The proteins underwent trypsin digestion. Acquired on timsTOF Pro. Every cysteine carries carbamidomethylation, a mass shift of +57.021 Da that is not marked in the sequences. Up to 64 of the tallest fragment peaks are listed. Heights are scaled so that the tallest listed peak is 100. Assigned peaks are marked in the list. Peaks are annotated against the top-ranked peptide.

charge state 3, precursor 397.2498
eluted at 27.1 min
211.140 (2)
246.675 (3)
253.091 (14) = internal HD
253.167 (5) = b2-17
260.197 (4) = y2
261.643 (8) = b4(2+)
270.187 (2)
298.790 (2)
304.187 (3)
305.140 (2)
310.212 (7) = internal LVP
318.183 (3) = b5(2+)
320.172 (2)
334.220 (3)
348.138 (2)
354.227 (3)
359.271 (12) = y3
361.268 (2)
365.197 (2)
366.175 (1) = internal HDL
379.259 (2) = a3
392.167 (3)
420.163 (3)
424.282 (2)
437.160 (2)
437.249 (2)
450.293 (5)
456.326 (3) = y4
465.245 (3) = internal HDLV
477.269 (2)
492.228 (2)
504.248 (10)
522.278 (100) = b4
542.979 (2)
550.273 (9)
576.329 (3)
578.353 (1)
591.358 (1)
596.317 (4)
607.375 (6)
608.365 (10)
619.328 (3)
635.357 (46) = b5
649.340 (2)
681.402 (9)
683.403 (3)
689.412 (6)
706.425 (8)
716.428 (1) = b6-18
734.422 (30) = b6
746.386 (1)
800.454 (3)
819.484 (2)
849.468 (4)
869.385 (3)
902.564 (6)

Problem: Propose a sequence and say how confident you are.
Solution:
#1 IRHDLVPVLK [98%]

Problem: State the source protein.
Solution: tRNA(Ile)-lysidine synthase (tilS, A0A1M5PZZ2), residues 223 to 232.

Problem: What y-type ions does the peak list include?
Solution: y2, y3 and y4.